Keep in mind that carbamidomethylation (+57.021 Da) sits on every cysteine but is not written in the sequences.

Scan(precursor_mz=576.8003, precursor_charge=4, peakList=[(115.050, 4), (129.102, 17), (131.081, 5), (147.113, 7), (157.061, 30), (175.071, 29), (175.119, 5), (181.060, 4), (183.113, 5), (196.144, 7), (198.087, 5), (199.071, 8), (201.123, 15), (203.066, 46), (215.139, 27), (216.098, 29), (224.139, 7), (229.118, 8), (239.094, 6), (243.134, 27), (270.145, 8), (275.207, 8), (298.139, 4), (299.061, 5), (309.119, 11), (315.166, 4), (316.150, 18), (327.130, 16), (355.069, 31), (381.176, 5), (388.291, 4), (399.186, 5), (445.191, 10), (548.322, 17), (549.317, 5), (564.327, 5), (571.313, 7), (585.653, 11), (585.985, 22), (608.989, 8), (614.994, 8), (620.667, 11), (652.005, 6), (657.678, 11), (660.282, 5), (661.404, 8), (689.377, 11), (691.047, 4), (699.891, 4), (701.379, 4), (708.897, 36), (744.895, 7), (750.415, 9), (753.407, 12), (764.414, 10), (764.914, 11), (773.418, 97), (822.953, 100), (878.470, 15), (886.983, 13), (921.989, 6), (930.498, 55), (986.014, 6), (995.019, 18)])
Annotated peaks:
147.113 y1
275.207 y2
388.291 y3
548.322 y4
661.404 y5
708.897 y11++
773.418 y12++
822.953 y13++
886.983 y14++
930.498 y15++
620.667 y15+++
995.019 y16++
701.379 y17+++
203.066 b2
316.150 b3
445.191 b4
660.282 b6
129.102 y1-H2O
699.891 y11-H2O++
764.414 y12-H2O++
878.470 y14-NH3++
921.989 y15-NH3++
986.014 y16-H2O++
298.139 b3-H2O
175.071 a2
198.087 SQ-H2O internal
201.123 DL-CO internal
215.139 LE-CO internal
216.098 SQ internal
229.118 DL internal
243.134 LE internal
315.166 SQV internal
764.914 y12-H2O++ isotope
Ranking:
- SDLESQVES[+27.9949]LREELICLKK, likely, 80%

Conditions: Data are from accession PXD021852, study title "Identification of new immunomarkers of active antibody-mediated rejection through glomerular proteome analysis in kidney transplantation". Sampled organism(s): Homo sapiens. Recorded for this sample: material: laser-microdissected glomeruli from FFPE kidney allograft biopsy. The protease used was trypsin. What were the spectra measured on? Orbitrap Fusion Lumos.